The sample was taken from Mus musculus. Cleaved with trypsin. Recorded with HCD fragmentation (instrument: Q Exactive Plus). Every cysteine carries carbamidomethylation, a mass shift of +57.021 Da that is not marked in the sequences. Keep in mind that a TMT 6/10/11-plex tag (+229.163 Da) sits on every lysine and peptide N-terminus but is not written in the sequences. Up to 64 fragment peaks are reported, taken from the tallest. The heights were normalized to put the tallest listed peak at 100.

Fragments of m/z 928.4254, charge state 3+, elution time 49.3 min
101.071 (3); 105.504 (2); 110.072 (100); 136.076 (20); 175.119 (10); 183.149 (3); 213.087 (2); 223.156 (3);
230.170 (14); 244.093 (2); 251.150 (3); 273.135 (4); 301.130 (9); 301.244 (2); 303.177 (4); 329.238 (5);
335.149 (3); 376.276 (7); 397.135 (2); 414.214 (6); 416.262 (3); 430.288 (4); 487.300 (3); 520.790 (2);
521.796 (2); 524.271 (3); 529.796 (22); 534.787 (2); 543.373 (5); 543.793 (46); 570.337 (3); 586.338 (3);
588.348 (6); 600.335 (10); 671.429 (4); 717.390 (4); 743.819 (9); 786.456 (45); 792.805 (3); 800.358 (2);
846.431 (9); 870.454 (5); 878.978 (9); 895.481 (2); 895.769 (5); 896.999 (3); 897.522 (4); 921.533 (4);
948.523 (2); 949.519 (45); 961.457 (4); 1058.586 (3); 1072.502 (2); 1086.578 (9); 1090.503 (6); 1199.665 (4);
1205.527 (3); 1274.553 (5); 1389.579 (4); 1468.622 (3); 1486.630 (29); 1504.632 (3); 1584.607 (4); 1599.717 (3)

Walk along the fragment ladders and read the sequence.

In neutral form, the 3+ precursor at m/z 928.4254 has a mass of 2782.254 Da.

y ladder (C-terminus first), start = water + proton (19.018):
y1 175.119: +156.101 = R
y2 303.177: +128.058 = Q
y3 416.262: +113.085 = L/I
y4 487.300: +71.038 = A
y5 588.348: +101.048 = T
y6 717.390: +129.042 = E
y7 846.431: +129.041 = E
y8 961.457: +115.026 = D
y9 1090.503: +129.046 = E
y10 1205.527: +115.024 = D
y 1584.607: +379.080 = residues left unassigned
From the last y ion to the intact peptide (MH+): 1198.65 = residues left unassigned

The b series is read from the N-terminus and starts from a proton (1.007):
b1 329.238: +328.231 = V with the terminal +229.16
b2 430.288: +101.050 = T
b3 543.373: +113.085 = L/I
b4 671.429: +128.056 = Q
b5 786.456: +115.027 = D
b6 949.519: +163.063 = Y
b7 1086.578: +137.059 = H
b8 1199.665: +113.087 = L/I

These singly charged ions give only part of the sequence: VTLQDYHL{379.080}DEDEETALQR. Read L as L or I.

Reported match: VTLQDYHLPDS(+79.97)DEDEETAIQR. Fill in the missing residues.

Gap 379.080 -> PDS(+79.97) (379.078)
Calculated mass 2782.254 Da; observed 2782.254 Da.

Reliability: 0.99
Peak annotations: 175.119 (y1), 303.177 (y2), 416.262 (y3), 487.300 (y4), 588.348 (y5), 717.390 (y6), 846.431 (y7), 961.457 (y8), 1090.503 (y9), 1205.527 (y10), 1584.607 (y13), 792.805 (y13²⁺), 329.238 (b1), 430.288 (b2), 543.373 (b3), 671.429 (b4), 786.456 (b5), 949.519 (b6), 1086.578 (b7), 543.793 (b7²⁺), 1199.665 (b8), 600.335 (b8²⁺), 570.337 (y5-H2O), 1274.553 (y11-H3PO4), 1389.579 (y12-H3PO4), 1486.630 (y13-H3PO4), 743.819 (y13-H3PO4²⁺), 1599.717 (y14-H3PO4), 800.358 (y14-H3PO4²⁺), 534.787 (b7-H2O²⁺), 301.244 (a1), 1058.586 (a7), 895.769 (p-H3PO4³⁺), 213.087 (internal PD), 223.156 (internal HL-CO), 244.093 (internal QD), 251.150 (internal HL), 273.135 (internal YH-CO), 301.130 (internal YH), 414.214 (internal YHL), 101.071 (imm Q), 110.072 (imm H), 136.076 (imm Y), 230.170 (whole tag)